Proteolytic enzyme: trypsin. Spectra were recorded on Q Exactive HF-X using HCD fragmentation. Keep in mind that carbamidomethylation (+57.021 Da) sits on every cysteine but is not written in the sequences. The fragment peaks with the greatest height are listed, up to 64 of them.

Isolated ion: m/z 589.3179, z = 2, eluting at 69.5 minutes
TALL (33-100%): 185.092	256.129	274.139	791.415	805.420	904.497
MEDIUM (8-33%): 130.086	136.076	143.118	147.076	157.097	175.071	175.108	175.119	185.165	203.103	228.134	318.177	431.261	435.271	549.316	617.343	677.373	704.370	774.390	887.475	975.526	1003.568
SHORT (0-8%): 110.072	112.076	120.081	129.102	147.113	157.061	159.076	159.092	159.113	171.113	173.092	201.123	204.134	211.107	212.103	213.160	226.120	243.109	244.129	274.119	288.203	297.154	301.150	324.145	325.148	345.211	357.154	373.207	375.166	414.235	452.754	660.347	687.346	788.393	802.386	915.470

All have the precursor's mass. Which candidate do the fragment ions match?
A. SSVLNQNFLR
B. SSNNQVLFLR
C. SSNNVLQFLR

A, namely SSVLNQNFLR.

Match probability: 0.99
Peak identities:
m/z 120.081: immonium F
m/z 147.076: a2
m/z 157.061: b2-H2O
m/z 175.071: b2
m/z 175.119: y1
m/z 185.165: VL-CO internal
m/z 213.160: VL internal
m/z 228.134: LN internal
m/z 243.109: NQ internal
m/z 256.129: b3-H2O
m/z 274.139: b3
m/z 288.203: y2
m/z 357.154: NQN internal
m/z 414.235: SVLN internal
m/z 435.271: y3
m/z 452.754: y7^2
m/z 549.316: y4
m/z 660.347: y5-NH3
m/z 677.373: y5
m/z 774.390: y6-NH3
m/z 791.415: y6
m/z 887.475: y7-NH3
m/z 904.497: y7
m/z 1003.568: y8